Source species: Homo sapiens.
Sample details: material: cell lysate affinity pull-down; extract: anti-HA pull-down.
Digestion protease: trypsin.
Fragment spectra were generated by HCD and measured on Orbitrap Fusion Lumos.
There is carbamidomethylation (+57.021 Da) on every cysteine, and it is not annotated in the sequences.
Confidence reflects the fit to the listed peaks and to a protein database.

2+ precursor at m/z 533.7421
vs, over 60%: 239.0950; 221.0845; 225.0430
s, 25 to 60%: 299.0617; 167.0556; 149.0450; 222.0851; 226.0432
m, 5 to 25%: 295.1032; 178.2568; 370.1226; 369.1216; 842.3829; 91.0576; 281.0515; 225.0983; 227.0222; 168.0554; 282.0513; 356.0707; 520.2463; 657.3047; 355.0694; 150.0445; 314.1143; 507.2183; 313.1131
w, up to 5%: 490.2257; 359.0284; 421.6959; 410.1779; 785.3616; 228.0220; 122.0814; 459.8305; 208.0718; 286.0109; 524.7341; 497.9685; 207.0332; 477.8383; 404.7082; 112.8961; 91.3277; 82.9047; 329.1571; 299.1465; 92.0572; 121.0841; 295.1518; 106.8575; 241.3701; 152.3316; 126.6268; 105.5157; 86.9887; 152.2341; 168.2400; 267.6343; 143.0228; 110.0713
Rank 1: SHGQHGSGSGR
Est. probability: 65%
Other contenders: nothing close
Observed mass: 1065.470 Da
Ions assigned: immonium H 110.0713; b2 225.0983; y7(2+) 329.1571; b4 410.1779; y9(2+) 421.6959; y10(2+) 490.2257; y6 520.2463; precursor-H2O(2+) 524.7341; y7 657.3047; y8 785.3616; y9 842.3829